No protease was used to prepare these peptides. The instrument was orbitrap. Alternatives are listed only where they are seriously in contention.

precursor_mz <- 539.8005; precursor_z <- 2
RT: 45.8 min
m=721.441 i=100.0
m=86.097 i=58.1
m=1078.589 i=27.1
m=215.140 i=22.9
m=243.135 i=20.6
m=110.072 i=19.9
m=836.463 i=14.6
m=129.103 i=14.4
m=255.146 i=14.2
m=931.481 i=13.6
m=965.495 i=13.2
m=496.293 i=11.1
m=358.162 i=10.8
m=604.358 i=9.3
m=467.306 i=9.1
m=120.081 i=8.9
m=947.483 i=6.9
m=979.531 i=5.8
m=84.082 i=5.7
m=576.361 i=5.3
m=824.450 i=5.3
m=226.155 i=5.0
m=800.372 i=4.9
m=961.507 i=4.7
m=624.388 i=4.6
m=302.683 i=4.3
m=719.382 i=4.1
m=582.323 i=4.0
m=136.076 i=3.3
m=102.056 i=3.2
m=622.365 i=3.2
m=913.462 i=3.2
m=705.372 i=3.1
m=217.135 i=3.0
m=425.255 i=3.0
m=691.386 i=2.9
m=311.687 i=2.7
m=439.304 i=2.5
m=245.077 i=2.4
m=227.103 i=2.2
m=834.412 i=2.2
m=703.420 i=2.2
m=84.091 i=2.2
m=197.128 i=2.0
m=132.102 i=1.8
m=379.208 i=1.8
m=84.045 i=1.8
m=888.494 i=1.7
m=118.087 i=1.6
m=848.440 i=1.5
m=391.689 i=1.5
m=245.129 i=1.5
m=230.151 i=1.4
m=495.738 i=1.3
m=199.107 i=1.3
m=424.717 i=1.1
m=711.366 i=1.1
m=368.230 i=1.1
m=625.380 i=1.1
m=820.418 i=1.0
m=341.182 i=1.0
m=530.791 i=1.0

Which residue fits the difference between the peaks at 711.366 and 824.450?
The separation is 113.084, consistent with leucine or isoleucine (L/I) at residue mass 113.084.

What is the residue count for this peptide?
It contains 10 residues.

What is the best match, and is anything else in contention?
1. IEDPKAGLHV (0.99)

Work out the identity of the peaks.
- y1, 118.087
- y2, 255.146
- y3, 368.230
- y4, 425.255
- y5, 496.293
- y6, 624.388
- y7, 721.441
- y8, 836.463
- y9, 965.495
- b2, 243.135
- b3, 358.162
- b7, 711.366
- b8, 824.450
- b9, 961.507
- y9-H2O, 947.483
- a2, 215.140
- precursor-H2O²⁺, 530.791
- precursor, 1078.589
- internal PK, 226.155
- internal ED, 245.077
- internal DPK, 341.182
- internal AGLH, 379.208
- internal PKAGLH, 604.358
- E-H2O immonium, 84.045
- K-NH3 immonium, 84.082
- L/I immonium, 86.097
- E immonium, 102.056
- H immonium, 110.072

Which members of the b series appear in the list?
b2, b3, b7, b8 and b9.